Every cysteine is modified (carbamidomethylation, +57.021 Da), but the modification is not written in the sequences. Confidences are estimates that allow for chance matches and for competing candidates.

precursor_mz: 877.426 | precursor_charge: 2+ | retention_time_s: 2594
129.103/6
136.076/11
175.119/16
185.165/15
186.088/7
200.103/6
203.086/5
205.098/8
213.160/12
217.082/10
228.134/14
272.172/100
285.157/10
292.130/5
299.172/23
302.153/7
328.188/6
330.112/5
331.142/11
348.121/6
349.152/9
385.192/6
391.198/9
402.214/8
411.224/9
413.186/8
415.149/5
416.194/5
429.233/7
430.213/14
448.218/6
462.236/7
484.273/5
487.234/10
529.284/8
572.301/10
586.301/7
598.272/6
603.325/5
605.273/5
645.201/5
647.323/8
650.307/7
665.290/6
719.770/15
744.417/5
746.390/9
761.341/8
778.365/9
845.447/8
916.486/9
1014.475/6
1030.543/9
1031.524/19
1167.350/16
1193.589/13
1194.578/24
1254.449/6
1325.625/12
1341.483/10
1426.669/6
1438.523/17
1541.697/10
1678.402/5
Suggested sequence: IVDTMYN[Deamidated]ATNNELVR - 98%
Formula: C74H120N20O27S
Calculated monoisotopic mass: 1752.8353 Da
Bond coverage: 8 of 14
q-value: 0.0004
Observed mass: 1752.837 Da
Order taken from the database: I1-V2, T9-V14
Peak identities: 136.08 [imm. Y]; 175.12 [y_1]; 185.17 [a_2]; 213.16 [b_2]; 328.19 [b_3]; 330.11 [int(DTM-H2O)]; 348.12 [int(DTM)]; 411.22 [b_4-H2O]; 429.23 [b_4]; 845.45 [y_7]; 916.49 [y_8]; 1031.52 [y_9]; 1194.58 [y_10]; 1325.63 [y_11]; 1426.67 [y_12]; 1541.70 [y_13]

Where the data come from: Digestion: trypsin. The method of fragmentation was HCD.